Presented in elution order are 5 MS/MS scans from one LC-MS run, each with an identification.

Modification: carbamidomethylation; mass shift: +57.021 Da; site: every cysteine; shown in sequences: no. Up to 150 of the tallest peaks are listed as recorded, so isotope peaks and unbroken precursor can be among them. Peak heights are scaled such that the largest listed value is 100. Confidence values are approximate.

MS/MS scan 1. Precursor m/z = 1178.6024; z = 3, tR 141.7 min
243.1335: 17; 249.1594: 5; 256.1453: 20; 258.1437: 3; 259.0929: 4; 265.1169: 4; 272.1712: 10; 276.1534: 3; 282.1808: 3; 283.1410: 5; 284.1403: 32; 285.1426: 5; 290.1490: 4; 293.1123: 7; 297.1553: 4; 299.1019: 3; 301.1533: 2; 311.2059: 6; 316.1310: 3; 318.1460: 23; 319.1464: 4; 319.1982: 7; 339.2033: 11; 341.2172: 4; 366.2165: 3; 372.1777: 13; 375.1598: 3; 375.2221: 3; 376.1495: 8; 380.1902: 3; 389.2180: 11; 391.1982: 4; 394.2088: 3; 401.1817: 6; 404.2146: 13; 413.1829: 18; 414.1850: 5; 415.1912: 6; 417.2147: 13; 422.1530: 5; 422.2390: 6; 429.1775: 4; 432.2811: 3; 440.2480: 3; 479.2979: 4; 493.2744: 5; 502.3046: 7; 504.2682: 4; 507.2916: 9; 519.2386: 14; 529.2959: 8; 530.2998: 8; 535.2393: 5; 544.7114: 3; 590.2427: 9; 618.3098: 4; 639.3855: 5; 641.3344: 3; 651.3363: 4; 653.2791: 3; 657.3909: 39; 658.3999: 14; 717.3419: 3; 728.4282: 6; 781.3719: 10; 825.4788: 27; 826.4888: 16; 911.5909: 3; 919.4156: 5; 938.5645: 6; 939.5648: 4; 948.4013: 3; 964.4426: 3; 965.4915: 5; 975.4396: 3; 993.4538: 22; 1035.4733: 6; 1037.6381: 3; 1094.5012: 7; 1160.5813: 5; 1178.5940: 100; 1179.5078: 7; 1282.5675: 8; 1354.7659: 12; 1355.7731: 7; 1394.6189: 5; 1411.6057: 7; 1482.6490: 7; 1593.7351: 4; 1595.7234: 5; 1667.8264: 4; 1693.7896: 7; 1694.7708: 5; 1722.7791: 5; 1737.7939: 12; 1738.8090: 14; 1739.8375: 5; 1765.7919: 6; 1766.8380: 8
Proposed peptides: {"TIGTQSDYRENEAQTAPWEPGYVLPAPGALTAK isolated at M+2": "90%"}
Bond coverage: 12 of 32 | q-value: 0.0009 | Residues the ladder does not order: T1-E12, A13-Q14, P17-E19, P20-Y22, P27-A29, T31-K33
Matched peaks:
319.1982: y3
432.2811: y4
657.3909: y7
728.4282: y8
825.4788: y9
938.5645: y10
1037.6381: y11
1354.7659: y14
1394.6189: b12
1593.7351: b14
1694.7708: b15
1765.7919: b16
639.3855: y7-18
1737.7939: a16
658.3999: y7 isotope
826.4888: y9 isotope
939.5648: y10 isotope
1355.7731: y14 isotope
1738.8090: a16 isotope

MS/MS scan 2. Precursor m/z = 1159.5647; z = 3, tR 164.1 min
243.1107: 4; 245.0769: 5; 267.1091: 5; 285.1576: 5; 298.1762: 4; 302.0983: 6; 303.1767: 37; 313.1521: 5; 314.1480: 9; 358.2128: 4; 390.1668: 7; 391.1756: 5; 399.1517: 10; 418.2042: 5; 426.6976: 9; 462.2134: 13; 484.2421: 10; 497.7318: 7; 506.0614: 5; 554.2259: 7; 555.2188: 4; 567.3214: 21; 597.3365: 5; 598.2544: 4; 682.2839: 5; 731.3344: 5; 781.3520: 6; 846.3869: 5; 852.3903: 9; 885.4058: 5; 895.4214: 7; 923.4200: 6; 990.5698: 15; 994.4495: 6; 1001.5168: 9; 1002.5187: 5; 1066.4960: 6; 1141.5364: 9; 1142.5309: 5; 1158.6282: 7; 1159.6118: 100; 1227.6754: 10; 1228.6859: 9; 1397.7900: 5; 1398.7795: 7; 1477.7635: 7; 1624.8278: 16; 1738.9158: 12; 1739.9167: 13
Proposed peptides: {"HESAEQVAAAAAAGEDEVPEDGILINGLWIDGAR isolated at M+2": "90%"}
Bond coverage: 13 of 33 | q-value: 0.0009 | From protein: AAA+ ATPase domain-containing protein (CHLRE_14g627576v5, A0A2K3CYE9) | Position in protein: 4067-4100 | Taxon: Chlamydomonas reinhardtii | Residues the ladder does not order: H1-E2, S3-E5, A11-V18, P19-D21, G22-I23, N26-I30, G32-R34
Matched peaks:
303.1767: y3
418.2042: y4
1001.5168: y9
1227.6754: y11
1397.7900: y13
1738.9158: y16
267.1091: b2
554.2259: b5
682.2839: b6
781.3520: b7
391.1756: b7^2
852.3903: b8
426.6976: b8^2
923.4200: b9
462.2134: b9^2
994.4495: b10
497.7318: b10^2
1624.8278: y15-17
895.4214: a9
245.0769: internal ED
285.1576: internal ING
302.0983: internal GED
399.1517: internal PEDG
1002.5187: y9 isotope
1228.6859: y11 isotope
1739.9167: y16 isotope

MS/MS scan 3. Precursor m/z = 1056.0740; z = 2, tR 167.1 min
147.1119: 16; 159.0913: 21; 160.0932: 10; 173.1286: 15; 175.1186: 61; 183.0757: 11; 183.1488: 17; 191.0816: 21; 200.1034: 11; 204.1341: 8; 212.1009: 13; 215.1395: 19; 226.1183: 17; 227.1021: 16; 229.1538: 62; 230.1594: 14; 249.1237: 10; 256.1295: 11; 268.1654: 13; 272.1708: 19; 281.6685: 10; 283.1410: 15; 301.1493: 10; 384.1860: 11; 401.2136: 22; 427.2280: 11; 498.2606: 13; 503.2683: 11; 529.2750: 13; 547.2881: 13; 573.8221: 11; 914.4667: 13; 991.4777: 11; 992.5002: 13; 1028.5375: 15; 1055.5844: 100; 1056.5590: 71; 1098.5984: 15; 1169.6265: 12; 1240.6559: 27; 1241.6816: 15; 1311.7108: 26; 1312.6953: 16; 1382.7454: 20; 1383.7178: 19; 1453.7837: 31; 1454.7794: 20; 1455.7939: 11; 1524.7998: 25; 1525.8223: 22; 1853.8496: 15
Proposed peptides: {"AQTATLAAAAAAAITNAVQPER isolated at M+1": "99%"}
Bond coverage: 13 of 21 | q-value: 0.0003 | From protein: Uncharacterized protein (CHLRE_15g636600v5, A0A2K3CWI5) | Position in protein: 2139-2160 | Taxon: Chlamydomonas reinhardtii | Residues the ladder does not order: A1-Q2, A4-L6, A13-I14, T15-V18, P20-E21
Matched peaks:
175.1186: y1
401.2136: y3
529.2750: y4
914.4667: y8
1098.5984: y10
1169.6265: y11
1240.6559: y12
1311.7108: y13
1382.7454: y14
1453.7837: y15
1524.7998: y16
200.1034: b2
301.1493: b3
384.1860: y3-17
183.0757: b2-17
283.1410: b3-18
215.1395: internal TL
226.1183: internal QP
227.1021: internal PE
1454.7794: y15 isotope
1455.7939: y15 2nd isotope

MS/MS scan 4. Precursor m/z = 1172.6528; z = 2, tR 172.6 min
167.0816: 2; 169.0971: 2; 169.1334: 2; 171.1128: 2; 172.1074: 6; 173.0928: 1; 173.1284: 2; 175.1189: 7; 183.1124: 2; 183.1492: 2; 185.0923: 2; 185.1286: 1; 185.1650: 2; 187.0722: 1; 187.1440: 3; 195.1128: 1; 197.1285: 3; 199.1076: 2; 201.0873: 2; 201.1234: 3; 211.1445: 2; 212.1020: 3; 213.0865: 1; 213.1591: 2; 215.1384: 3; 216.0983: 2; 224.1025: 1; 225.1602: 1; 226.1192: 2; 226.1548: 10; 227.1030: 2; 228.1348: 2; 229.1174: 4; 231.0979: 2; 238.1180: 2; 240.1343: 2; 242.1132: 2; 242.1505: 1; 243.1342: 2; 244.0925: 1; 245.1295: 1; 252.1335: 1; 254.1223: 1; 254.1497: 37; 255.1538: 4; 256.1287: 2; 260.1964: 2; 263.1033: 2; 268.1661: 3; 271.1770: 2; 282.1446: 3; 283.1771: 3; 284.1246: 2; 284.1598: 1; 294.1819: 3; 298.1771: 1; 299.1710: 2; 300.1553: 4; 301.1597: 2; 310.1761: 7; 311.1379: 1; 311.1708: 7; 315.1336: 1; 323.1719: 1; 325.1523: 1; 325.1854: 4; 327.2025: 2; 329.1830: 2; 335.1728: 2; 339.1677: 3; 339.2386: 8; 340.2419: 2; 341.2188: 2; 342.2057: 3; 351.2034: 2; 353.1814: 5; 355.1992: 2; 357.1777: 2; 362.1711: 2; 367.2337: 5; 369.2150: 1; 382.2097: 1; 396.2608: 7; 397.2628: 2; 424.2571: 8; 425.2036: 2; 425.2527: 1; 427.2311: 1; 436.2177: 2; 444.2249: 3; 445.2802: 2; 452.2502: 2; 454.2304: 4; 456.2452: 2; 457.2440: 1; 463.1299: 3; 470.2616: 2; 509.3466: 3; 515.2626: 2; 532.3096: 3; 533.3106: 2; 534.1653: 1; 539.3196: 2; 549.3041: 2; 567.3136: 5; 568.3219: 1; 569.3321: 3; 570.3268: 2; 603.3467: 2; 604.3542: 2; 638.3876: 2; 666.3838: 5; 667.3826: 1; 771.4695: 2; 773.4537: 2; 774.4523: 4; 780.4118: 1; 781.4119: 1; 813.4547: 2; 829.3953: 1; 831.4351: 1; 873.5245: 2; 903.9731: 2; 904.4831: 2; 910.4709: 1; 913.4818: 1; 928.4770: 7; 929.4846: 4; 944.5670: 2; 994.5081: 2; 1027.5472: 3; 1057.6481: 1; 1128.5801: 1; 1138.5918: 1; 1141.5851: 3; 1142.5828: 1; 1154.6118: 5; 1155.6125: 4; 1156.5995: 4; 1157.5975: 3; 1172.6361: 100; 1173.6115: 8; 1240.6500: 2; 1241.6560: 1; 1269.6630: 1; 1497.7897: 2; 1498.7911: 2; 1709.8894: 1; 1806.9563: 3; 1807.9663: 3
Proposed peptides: {"GIPGVIPPSATLVFDVELLDYK isolated at M+1": "90%"}
Bond coverage: 12 of 21 | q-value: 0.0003 | From protein: peptidylprolyl isomerase (CHLRE_13g586300v5, A8HUK0) | Position in protein: 87-108 | Taxon: Chlamydomonas reinhardtii | Residues the ladder does not order: G1-I2, P8-L12, D15-V16, E17-L19, Y21-K22
Matched peaks:
310.1761: y2
425.2036: y3
780.4118: y6
994.5081: y8
1141.5851: y9
1240.6500: y10
1709.8894: y15
1806.9563: y16
903.9731: y16^2
171.1128: b2
268.1661: b3
325.1854: b4
424.2571: b5
396.2608: a5
397.2628: a5 isotope
781.4119: y6 isotope
1142.5828: y9 isotope
1241.6560: y10 isotope
1807.9663: y16 isotope

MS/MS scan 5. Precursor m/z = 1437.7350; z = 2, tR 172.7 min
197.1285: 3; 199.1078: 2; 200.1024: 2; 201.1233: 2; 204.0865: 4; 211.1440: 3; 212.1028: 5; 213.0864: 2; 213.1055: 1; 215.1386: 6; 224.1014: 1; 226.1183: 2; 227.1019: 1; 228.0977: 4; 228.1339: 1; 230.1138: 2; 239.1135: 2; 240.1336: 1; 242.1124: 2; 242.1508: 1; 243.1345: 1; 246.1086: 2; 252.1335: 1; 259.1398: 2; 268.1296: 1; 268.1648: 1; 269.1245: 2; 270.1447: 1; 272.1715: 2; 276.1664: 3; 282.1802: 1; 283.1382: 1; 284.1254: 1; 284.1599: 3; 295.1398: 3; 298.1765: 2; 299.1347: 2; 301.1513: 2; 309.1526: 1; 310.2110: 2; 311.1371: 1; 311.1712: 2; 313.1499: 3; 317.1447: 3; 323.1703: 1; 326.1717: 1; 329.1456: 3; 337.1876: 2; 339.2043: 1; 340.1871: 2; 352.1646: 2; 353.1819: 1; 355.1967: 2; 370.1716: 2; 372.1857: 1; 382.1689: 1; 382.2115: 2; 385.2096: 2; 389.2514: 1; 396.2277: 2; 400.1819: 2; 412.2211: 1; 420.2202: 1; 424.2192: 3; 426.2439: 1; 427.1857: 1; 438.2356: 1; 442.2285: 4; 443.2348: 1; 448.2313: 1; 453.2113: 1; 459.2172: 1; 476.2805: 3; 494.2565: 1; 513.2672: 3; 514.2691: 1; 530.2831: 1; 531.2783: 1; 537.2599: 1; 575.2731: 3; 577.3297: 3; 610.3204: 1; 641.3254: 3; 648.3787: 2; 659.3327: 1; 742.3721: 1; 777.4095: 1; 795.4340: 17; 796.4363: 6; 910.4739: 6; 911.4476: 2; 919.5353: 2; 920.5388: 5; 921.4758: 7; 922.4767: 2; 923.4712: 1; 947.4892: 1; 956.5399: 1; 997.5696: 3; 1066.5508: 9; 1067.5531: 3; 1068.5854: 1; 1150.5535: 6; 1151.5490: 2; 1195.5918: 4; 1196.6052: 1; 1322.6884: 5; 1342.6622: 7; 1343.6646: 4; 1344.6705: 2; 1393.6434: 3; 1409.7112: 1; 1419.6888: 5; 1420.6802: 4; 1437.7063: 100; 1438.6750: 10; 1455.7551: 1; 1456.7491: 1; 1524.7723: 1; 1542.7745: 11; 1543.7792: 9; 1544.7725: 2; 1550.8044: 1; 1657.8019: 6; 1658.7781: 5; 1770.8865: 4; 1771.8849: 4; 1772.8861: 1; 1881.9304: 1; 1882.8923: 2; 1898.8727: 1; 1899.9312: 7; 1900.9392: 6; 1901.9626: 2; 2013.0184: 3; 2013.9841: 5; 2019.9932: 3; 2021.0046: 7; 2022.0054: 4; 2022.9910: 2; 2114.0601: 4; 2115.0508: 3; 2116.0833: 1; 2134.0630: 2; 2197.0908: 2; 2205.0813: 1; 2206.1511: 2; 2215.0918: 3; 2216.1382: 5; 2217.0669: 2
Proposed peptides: {"TLSSAAQTTIELDSLFEGVDFATSITR isolated at M+1": "99%"}
Bond coverage: 18 of 26 | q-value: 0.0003 | Residues the ladder does not order: T1-L2, S3-A6, G18-D20, F21-A22, T26-R27
Matched peaks:
276.1664: y2
389.2514: y3
476.2805: y4
577.3297: y5
795.4340: y7
1066.5508: y10
1195.5918: y11
1342.6622: y12
1455.7551: y13
1542.7745: y14
1657.8019: y15
1770.8865: y16
1899.9312: y17
2013.0184: y18
2114.0601: y19
2215.0918: y20
215.1386: b2
531.2783: b6
659.3327: b7
259.1398: y2-17
1524.7723: y14-18
1881.9304: y17-18
1882.8923: y17-17
2197.0908: y20-18
197.1285: b2-18
284.1599: b3-18
442.2285: b5-18
513.2672: b6-18
641.3254: b7-18
742.3721: b8-18
200.1024: internal AQ
201.1233: internal LS
212.1028: internal QT-18
228.0977: internal SSA-18
230.1138: internal QT
243.1345: internal IE
246.1086: internal SSA
283.1382: internal AQT-18
301.1513: internal AQT
317.1447: internal SSAA
372.1857: internal AAQT
213.1055: internal QT-18 isotope
443.2348: b5-18 isotope
514.2691: b6-18 isotope
796.4363: y7 isotope
1067.5531: y10 isotope
1196.6052: y11 isotope
1343.6646: y12 isotope
1344.6705: y12 2nd isotope
1456.7491: y13 isotope
1543.7792: y14 isotope
1544.7725: y14 2nd isotope
1771.8849: y16 isotope
1772.8861: y16 2nd isotope
1900.9392: y17 isotope
2115.0508: y19 isotope

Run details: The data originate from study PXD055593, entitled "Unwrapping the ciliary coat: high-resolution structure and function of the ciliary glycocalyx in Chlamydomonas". Sampled organism(s): Chlamydomonas reinhardtii. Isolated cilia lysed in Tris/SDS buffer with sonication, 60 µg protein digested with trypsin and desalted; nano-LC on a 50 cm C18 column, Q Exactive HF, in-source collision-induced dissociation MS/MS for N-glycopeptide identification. Sample conditions: strain: M32; genotype: wild type; material: isolated cilia. Digestion was done with trypsin. Instrument used: Q Exactive HF. Fragmentation used: HCD.